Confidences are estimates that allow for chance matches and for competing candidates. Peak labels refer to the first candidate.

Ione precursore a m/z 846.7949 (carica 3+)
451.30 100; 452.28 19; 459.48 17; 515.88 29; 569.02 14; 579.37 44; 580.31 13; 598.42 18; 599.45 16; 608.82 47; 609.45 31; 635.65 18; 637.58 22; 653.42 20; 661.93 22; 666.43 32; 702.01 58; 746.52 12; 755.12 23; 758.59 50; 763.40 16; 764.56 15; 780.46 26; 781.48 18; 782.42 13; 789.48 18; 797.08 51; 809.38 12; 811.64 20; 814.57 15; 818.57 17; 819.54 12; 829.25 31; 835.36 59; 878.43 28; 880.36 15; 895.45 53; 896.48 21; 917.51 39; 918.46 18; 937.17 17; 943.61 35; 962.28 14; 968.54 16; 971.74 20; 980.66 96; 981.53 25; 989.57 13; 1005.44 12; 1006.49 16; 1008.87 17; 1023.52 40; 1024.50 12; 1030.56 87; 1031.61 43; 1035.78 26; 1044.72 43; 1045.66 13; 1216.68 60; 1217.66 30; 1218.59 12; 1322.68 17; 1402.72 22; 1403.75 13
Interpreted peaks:
y1 +K[+304.2071] 451.30
y2 +Q 579.37
y3 +S 666.43
y4 +N 780.46
y5 +D 895.45
y6 +Q 1023.52
y7^2 +L 569.02
y9 +GE 1322.68
y9^2 661.93
y10^2 +W 755.12
y11^2 +L 811.64
b4 789.48
b6 +GA 917.51
b7 +L 1030.56
b8 +W 1216.68
b8^2 608.82
b9^2 +G 637.58
b10 +E 1402.72
b10^2 702.01
b11^2 +L 758.59
b14^2 +QDN 937.17
b15^2 +S 980.66
b16^2 +Q 1044.72
y4-NH3 763.40
y5-NH3 878.43
y6-NH3 1006.49
y1 13C 452.28
y2 13C 580.31
y5 13C 896.48
b6 13C 918.46
y6 13C 1024.50
b7 13C 1031.61
b8 13C 1217.66
b10 13C 1403.75
Candidate: [+304.2071]-LEELGALWGELQDNSQK[+304.2071]
Confidence in the match: high
Mods: a TMTpro tag on the N-terminus and a TMTpro tag on K17; Mass error: +0.2 ppm; Cleavages seen: 12 of 16; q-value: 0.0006; From protein: Spectrin beta chain, non-erythrocytic 5 (SPTBN5, Q9NRC6); Protein positions: 2762-2778; Precursor neutral mass: 2537.363 Da

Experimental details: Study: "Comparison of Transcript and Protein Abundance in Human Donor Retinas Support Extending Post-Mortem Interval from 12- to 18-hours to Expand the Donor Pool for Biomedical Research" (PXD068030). The sample was taken from Homo sapiens. Sample conditions: material: retina (macular punch inferior to fovea); mixed in multiplex: post-mortem interval 12 h and 18 h, 7 donors; fraction: high pH fraction 31% acetonitrile. Cleavage enzyme: trypsin. Instrument = Orbitrap Eclipse; fragmentation = CID. Low-resolution MS/MS; allow 0.5 m/z on fragment masses.